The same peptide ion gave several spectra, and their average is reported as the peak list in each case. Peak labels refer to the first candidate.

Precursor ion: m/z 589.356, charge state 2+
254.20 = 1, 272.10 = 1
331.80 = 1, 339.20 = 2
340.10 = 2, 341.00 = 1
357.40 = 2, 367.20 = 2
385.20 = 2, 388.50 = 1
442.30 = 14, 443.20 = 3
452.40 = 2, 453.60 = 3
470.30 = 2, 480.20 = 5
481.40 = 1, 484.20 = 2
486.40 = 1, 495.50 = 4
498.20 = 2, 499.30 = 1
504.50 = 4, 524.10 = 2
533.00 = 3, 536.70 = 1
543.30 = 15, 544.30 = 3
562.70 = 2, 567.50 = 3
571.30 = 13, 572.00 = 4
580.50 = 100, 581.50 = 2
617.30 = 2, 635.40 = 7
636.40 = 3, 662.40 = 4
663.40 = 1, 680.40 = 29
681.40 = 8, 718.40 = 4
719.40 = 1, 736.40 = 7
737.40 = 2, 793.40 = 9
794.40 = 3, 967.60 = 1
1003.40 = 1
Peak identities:
442.30: y4
543.30: y5 +T
680.40: y6 +H
793.40: y7 +L
504.50: y9++ +TL
533.00: y10++ +G
385.20: b4
498.20: b5 +L
635.40: b6 +H
736.40: b7 +T
662.40: y6-H2O
367.20: b4-H2O
480.20: b5-H2O
718.40: b7-H2O
470.30: a5
580.50: p-H2O++
443.20: y4 13C
481.40: b5-H2O 13C
544.30: y5 13C
636.40: b6 13C
681.40: y6 13C
719.40: b7-H2O 13C
737.40: b7 13C
794.40: y7 13C
Possible identities: {"LGTLLHTPGLR": "99%"}
PTMs: none; Elemental formula: C53H92N16O14; Calculated monoisotopic mass: 1176.6979 Da; Share of listed intensity explained: 81%; Protein match: Solute carrier family 22 member 12 (Slc22a12, Q3ZAV1); Position in protein: 337-347

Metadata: Organism: Rattus norvegicus. Ion dissociation was performed by CID. Fragment masses are of low resolution, good to about 0.5 m/z.